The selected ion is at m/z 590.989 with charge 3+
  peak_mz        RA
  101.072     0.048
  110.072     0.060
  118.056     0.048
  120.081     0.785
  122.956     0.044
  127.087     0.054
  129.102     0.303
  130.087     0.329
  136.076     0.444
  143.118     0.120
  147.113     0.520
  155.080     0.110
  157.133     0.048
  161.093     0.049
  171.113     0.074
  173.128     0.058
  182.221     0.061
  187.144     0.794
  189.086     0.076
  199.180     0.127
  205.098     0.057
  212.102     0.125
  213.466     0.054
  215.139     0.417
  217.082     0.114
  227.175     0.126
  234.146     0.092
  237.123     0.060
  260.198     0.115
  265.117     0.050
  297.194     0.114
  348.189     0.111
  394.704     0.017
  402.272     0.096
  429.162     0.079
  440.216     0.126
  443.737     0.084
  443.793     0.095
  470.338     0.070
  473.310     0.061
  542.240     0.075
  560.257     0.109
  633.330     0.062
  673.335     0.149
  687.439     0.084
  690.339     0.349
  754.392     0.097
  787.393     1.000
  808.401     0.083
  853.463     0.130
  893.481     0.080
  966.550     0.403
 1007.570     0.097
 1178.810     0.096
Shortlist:
1. TDETLLVVLPGGLDNSK, probability 0.99
Modified residues: none
Elemental formula: C77H131N19O28
Intensity explained: 67%
Peak identities: 127.087 -> int(PG-CO), 129.102 -> y(1)-H2O, 130.087 -> y(1)-NH3, 143.118 -> int(GL-CO), 147.113 -> y(1), 155.080 -> int(PG), 171.113 -> int(GL), 187.144 -> int(TL-CO), 189.086 -> a(2), 199.180 -> int(LL-CO), 212.102 -> int(PGG), 215.139 -> int(TL), 217.082 -> b(2), 227.175 -> int(LL), 234.146 -> y(2), 348.189 -> y(3), 429.162 -> b(4)-H2O, 440.216 -> int(PGGLD), 542.240 -> b(5)-H2O, 560.257 -> b(5), 633.330 -> y(6), 673.335 -> b(6), 690.339 -> y(7), 754.392 -> b(7)-H2O, 787.393 -> y(8), 853.463 -> b(8)-H2O, 966.550 -> b(9)-H2O

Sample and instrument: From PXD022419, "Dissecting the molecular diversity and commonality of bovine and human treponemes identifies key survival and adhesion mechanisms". Experimental condition: material: cell pellet. The protein sample was treated with trypsin for digestion. Analysis was carried out on Q Exactive.